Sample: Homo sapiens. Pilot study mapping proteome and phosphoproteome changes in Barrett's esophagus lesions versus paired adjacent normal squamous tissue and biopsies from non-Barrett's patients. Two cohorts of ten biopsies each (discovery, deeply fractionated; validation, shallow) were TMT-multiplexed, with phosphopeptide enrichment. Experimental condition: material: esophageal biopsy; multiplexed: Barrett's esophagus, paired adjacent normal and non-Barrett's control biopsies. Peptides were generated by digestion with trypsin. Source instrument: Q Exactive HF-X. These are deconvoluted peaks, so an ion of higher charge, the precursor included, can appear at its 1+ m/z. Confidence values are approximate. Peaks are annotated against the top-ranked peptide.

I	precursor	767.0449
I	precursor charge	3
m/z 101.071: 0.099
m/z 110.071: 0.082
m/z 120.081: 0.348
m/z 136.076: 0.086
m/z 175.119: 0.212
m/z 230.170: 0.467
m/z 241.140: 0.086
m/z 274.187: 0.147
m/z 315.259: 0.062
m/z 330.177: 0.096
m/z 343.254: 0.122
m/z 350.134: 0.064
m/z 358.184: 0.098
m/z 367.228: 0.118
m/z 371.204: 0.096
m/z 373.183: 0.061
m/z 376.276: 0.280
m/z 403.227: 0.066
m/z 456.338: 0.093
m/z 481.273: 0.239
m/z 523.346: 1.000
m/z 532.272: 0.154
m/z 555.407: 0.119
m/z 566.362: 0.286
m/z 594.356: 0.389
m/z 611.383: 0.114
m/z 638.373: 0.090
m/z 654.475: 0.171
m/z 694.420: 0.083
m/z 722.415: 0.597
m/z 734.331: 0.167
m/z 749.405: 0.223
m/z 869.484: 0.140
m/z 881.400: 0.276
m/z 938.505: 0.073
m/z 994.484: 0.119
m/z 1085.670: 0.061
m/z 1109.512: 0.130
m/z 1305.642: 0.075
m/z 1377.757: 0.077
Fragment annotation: 101.071: immonium Q, 110.071: immonium H, 120.081: immonium F, 175.119: y(1), 230.170: whole tag, 241.140: b(2)^2, 274.187: y(2), 350.134: int(SFD), 367.228: b(1), 403.227: y(3), 481.273: b(2), 532.272: y(4), 566.362: a(3), 594.356: b(3), 694.420: a(4), 722.415: b(4), 734.331: y(6), 869.484: b(5), 881.400: y(7), 938.505: b(6)-H2O, 994.484: y(8), 1109.512: y(9), 1305.642: b(9)
Proposed peptides:
#1 [TMT6plex]-HNIQFSSFDIFSDEEVR (almost certain, 99%)
Modified residues: a TMT 6/10/11-plex tag on the N-terminus; Formula: C100[13C]4H152N25[15N]O33; Calculated mass: 2298.1120 Da; Precursor mass error: +0.4 ppm; Intensity explained: 61%; Bonds covered: 13 of 16; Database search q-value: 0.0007; Source protein: Glutaredoxin-3 (GLRX3, O76003); Protein positions: 172-188; Taxon: Homo sapiens; Measured neutral mass: 2298.113 Da